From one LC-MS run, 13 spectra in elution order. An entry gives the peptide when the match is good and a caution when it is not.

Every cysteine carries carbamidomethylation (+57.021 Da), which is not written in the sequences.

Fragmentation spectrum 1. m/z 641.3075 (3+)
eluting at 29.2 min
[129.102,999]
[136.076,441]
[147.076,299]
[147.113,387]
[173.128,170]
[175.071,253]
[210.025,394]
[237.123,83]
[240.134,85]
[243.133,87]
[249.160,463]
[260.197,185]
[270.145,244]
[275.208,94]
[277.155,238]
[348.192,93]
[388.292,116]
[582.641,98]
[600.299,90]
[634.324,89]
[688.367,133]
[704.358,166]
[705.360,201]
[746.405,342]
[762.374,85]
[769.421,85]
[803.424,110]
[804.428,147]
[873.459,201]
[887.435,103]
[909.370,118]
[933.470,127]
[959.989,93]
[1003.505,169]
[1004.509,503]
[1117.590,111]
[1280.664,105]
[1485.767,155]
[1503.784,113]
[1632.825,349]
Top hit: TYDRDNSGMIDKHELK (90%)
Share of listed intensity explained: 28%; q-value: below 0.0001
Fragment ions: 147.113 = y_1; 260.197 = y_2; 769.421 = y_6; 909.370 = b_8; 129.102 = y_1-H2O; 237.123 = a_2; 136.076 = Y immonium
Another precursor seems to contribute: YLAEVAAGDDKK/2 at m/z 640.33, with 275.208 = y_2; 277.155 = b_2; 348.192 = b_3; 704.358 = y_7; 803.424 = y_8; 1003.505 = y_10

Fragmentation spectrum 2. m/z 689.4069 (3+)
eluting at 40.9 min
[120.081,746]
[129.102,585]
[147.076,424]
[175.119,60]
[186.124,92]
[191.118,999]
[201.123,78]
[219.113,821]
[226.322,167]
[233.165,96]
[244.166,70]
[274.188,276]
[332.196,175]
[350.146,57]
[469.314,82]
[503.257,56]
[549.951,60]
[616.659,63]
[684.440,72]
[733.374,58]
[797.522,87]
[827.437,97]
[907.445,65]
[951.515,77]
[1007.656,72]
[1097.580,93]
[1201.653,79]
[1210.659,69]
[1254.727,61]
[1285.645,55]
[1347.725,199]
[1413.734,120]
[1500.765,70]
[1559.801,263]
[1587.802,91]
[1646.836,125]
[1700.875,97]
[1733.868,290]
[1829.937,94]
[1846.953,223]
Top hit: IKELTNICSPIISKPKPK (90%)
Share of listed intensity explained: 14%; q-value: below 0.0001
Fragment ions: 244.166 = y_2; 469.314 = y_4; 684.440 = y_6; 797.522 = y_7; 1007.656 = y_9; 1254.727 = y_11; 129.102 = y_1-H2O
Another precursor seems to contribute: AFLSSPDHLNRPINGNGKQ/3 at m/z 689.02, with 147.076 = y_1; 219.113 = b_2; 332.196 = b_3; 503.257 = y_5; 827.437 = y_8; 1097.580 = y_10; 1210.659 = y_11; 1347.725 = y_12; 1559.801 = y_14; 1646.836 = y_15; 1733.868 = b_16; 1846.953 = y_17

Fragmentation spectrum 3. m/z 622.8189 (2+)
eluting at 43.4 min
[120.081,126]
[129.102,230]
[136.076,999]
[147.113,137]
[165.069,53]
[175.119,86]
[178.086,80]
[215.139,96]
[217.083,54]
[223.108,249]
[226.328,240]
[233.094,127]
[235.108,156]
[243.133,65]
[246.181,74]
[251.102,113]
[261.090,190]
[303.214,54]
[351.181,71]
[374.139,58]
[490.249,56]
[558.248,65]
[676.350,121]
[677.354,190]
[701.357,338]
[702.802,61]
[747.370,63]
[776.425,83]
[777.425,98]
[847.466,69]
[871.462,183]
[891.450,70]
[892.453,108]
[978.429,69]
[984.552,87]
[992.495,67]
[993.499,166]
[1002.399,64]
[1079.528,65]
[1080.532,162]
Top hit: MEIGLPDEKGR (90%)
Share of listed intensity explained: 20%; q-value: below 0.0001
Fragment ions: 175.119 = y_1; 701.357 = y_6; 351.181 = y_6++; 871.462 = y_8; 984.552 = y_9; 261.090 = b_2; 233.094 = a_2

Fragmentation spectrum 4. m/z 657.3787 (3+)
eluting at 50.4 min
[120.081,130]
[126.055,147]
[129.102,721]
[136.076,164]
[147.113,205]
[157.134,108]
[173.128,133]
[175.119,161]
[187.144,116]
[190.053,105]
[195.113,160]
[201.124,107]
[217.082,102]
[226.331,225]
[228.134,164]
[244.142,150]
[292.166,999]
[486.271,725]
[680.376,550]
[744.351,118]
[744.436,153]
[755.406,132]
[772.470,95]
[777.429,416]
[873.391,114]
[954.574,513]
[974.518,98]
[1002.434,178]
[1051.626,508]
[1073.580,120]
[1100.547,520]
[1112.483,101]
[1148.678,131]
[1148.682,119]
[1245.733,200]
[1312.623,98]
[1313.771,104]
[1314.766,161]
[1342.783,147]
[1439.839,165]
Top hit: AAPPPPPPPPPPLGADRVVK (90%)
Share of listed intensity explained: 49%; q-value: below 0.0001
Fragment ions: 147.113 = y_1; 173.128 = y_3++; 744.436 = y_7; 954.574 = y_9; 1051.626 = y_10; 1148.678 = y_11; 1245.733 = y_12; 1342.783 = y_13; 1439.839 = y_14; 129.102 = y_1-H2O; 292.166 = internal-PPP; 486.271 = internal-PPPPP

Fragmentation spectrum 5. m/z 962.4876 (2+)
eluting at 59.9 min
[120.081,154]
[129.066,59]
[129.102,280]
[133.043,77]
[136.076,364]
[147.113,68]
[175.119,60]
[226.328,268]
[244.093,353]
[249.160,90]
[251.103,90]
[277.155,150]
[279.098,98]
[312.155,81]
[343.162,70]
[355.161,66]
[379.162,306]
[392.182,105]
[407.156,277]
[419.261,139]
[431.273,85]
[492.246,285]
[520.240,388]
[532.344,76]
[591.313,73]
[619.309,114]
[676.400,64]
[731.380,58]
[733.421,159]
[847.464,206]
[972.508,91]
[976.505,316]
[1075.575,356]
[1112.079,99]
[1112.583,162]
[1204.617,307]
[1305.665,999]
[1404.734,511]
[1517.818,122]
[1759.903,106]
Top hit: GADYLVTEVENGGSLGSKK (99%)
Share of listed intensity explained: 83%; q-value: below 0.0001
Fragment ions: 147.113 = y_1; 419.261 = y_4; 532.344 = y_5; 676.400 = y_7; 733.421 = y_8; 847.464 = y_9; 976.505 = y_10; 1075.575 = y_11; 1204.617 = y_12; 1305.665 = y_13; 1404.734 = y_14; 1517.818 = y_15; 129.066 = b_2; 244.093 = b_3; 407.156 = b_4; 520.240 = b_5; 619.309 = b_6; 129.102 = y_1-H2O; 379.162 = a_4; 492.246 = a_5; 591.313 = a_6; 249.160 = internal-YL-CO; 251.103 = internal-DY-CO; 277.155 = internal-YL; 279.098 = internal-DY; 343.162 = internal-VEN; 392.182 = internal-DYL; 136.076 = Y immonium

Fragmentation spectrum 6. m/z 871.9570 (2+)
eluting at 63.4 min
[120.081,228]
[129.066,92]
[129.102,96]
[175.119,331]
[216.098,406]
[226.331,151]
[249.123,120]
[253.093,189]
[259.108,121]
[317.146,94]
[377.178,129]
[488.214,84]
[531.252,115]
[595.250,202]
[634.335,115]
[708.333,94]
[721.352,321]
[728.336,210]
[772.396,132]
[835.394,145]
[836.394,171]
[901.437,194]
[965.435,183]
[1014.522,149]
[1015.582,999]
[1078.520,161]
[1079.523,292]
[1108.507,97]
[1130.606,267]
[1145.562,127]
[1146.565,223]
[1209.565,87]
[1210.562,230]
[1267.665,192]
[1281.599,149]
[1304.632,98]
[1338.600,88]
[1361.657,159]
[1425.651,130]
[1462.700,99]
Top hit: LSFQHDPETSVLTLR (90%)
Share of listed intensity explained: 31%; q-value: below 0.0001
Fragment ions: 175.119 = y_1; 1015.582 = y_9; 1130.606 = y_10; 1267.665 = y_11; 634.335 = y_11++; 728.336 = b_6; 120.081 = F immonium

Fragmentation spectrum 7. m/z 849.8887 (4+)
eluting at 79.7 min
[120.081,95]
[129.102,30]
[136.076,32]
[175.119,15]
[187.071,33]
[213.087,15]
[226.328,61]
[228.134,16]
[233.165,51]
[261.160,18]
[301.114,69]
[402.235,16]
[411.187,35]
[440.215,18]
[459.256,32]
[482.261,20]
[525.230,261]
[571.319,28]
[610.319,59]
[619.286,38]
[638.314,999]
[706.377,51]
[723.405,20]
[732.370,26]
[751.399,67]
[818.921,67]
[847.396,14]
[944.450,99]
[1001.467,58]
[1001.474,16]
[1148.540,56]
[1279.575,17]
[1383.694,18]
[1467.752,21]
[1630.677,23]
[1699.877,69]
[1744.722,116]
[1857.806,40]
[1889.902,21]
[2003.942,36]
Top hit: LFPGGLDQKDMHGDSEYNIMFGPDICGPGTK (90%)
Share of listed intensity explained: 19%; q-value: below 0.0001
Fragment ions: 402.235 = y_4; 459.256 = y_5; 619.286 = y_6; 732.370 = y_7; 847.396 = y_8; 944.450 = y_9; 1001.474 = y_10; 1148.540 = y_11; 1279.575 = y_12; 261.160 = b_2; 129.102 = y_1-H2O; 233.165 = a_2; 120.081 = F immonium; 136.076 = Y immonium

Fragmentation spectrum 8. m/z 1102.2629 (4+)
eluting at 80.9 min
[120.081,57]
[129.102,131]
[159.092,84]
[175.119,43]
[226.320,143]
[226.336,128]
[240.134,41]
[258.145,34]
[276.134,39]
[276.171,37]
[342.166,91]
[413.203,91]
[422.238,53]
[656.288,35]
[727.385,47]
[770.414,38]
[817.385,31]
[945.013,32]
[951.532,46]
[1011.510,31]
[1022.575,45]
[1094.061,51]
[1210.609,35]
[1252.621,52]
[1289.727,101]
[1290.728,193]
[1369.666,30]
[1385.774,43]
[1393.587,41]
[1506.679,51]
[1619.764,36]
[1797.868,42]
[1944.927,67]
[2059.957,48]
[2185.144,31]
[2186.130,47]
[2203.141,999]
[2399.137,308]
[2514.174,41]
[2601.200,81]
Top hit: FKEPPAYGPMCDILWSDPLEDFGNEKTQEHFTHNTVR (90%)
Share of listed intensity explained: 32%; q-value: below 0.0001
Fragment ions: 175.119 = y_1; 727.385 = y_6; 1011.510 = y_8; 1369.666 = y_11; 1797.868 = y_15; 1944.927 = y_16; 2059.957 = y_17; 2399.137 = y_20; 2514.174 = y_21; 2601.200 = y_22; 276.171 = b_2; 1393.587 = b_12; 1506.679 = b_13; 1619.764 = b_14; 413.203 = internal-SDPL; 120.081 = F immonium; 159.092 = W immonium

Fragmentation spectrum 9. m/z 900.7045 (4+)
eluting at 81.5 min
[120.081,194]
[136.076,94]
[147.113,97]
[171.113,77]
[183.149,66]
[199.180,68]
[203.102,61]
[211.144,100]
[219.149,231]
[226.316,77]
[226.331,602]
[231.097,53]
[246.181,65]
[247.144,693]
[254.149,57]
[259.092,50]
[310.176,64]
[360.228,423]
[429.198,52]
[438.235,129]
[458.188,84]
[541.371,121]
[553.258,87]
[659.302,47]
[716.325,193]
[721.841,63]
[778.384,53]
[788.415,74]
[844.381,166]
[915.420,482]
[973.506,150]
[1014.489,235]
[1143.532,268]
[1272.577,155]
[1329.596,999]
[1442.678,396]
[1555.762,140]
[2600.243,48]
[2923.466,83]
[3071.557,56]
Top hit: LGTEEFPLIDQTFYPNHKEM(ox)LSSTTYPVVVK (60%)
Fragment ions: 147.113 = y_1; 246.181 = y_2; 541.371 = y_5; 973.506 = y_17++; 2923.466 = y_25; 171.113 = b_2; 254.149 = b_3-H2O; 659.302 = b_6-H2O; 120.081 = F immonium; 136.076 = Y immonium

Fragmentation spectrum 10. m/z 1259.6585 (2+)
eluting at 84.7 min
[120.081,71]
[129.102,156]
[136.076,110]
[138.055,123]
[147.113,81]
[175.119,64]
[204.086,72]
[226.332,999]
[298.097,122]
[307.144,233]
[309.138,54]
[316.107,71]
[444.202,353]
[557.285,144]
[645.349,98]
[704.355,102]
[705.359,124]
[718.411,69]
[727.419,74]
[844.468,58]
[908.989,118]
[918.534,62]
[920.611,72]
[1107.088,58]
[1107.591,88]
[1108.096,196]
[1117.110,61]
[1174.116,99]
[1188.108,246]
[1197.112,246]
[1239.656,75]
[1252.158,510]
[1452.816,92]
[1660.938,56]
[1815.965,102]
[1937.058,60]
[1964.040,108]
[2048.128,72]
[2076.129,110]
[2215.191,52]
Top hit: RPLVLQLVNSTTEYAEFLHCK (90%)
Share of listed intensity explained: 22%; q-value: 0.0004
Fragment ions: 147.113 = y_1; 307.144 = y_2; 444.202 = y_3; 557.285 = y_4; 704.355 = y_5; 129.102 = y_1-H2O; 120.081 = F immonium; 136.076 = Y immonium

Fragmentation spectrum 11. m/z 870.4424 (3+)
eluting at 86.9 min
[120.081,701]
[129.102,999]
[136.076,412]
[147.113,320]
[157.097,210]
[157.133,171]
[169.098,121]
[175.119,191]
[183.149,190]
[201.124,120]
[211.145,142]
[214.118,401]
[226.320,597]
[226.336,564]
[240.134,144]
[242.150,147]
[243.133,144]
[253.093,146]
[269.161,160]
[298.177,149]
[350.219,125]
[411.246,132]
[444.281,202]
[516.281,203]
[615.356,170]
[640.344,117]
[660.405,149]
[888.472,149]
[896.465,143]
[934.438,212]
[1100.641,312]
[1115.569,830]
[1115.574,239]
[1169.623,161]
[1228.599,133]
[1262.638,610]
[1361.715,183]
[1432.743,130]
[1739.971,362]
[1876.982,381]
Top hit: GVGMGMTVPISFAVFPNEDGSLQKK (90%)
Share of listed intensity explained: 53%; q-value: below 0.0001
Fragment ions: 147.113 = y_1; 660.405 = y_6; 1115.569 = y_10; 1262.638 = y_11; 1361.715 = y_12; 1432.743 = y_13; 1876.982 = y_17; 157.097 = b_2; 214.118 = b_3; 129.102 = a_2; 183.149 = internal-PI-CO; 201.124 = internal-TV; 211.145 = internal-PI; 242.150 = internal-LQ; 298.177 = internal-TVP; 516.281 = internal-PISFA; 120.081 = F immonium

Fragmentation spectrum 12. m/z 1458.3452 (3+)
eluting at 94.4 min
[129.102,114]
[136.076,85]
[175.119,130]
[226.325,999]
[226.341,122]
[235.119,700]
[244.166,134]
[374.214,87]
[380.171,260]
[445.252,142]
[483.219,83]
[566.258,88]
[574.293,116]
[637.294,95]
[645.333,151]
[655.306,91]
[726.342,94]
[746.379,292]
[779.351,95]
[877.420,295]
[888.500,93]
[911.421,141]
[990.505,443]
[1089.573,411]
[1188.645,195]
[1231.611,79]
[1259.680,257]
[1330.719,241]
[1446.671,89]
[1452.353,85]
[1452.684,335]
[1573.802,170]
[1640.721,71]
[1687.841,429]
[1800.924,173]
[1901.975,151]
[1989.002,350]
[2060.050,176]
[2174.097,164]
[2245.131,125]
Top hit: HPYFYAPELLYYAEKYNEVLTQCCTESDKAACLTPK (60%)
Fragment ions: 244.166 = y_2; 888.500 = y_8; 1640.721 = y_14; 235.119 = b_2; 779.351 = b_6; 1231.611 = b_10; 129.102 = y_1-H2O; 380.171 = b_3-H2O; 1452.353 = prec-H2O+++; 1452.684 = prec-NH3+++; 136.076 = Y immonium

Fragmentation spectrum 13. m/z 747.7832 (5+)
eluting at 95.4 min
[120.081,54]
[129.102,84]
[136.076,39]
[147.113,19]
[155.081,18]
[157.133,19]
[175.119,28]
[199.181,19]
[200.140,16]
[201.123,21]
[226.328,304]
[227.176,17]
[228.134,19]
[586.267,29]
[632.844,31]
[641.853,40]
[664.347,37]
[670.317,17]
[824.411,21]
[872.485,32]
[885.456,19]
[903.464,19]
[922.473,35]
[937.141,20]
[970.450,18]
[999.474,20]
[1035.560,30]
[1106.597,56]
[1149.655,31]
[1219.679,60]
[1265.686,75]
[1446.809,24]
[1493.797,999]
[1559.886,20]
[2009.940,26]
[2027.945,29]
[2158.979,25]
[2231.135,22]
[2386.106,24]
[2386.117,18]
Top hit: QALEDLEKTSGHDHPDVATMLNILALVYRDQNK (60%)
Fragment ions: 147.113 = y_1; 922.473 = y_7; 1035.560 = y_8; 1106.597 = y_9; 1219.679 = y_10; 1446.809 = y_12; 1559.886 = y_13; 129.102 = y_1-H2O; 2027.945 = b_19-NH3; 2158.979 = b_20-NH3; 2386.106 = b_22-NH3; 136.076 = Y immonium

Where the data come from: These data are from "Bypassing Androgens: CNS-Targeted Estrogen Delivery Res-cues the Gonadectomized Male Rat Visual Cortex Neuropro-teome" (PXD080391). Sample species: Rattus norvegicus. Sample details: strain: Brown Norway; material: visual cortex; treatment: orchiectomy. Protein digestion was performed with trypsin. Mass spectrometer: Orbitrap Exploris 480.